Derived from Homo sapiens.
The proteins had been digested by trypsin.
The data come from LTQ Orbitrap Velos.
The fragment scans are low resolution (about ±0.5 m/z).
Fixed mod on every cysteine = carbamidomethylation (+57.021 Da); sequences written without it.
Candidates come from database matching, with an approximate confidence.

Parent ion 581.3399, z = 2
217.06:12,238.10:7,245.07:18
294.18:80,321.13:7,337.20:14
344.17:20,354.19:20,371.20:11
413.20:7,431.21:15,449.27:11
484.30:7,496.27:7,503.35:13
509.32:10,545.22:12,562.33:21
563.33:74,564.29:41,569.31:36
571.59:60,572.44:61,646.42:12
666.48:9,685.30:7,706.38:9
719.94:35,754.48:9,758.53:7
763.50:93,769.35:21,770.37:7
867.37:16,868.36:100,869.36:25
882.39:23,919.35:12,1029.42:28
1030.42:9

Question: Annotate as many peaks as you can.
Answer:
294.18 y2
496.27 y4
769.35 y6
882.39 y7
1029.42 y8
868.36 b7
572.44 prec-H2O++
770.37 y6 13C
869.36 b7 13C
1030.42 y8 13C

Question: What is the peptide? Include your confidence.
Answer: K(+4)FICISDLR(+6)
Certainty: high, 98%

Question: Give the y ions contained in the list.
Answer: y2, y4, y6, y7 and y8.

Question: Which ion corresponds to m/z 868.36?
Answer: At m/z 868.36: b7, corresponding to the first 7 residues (KFICISD), charge 1+.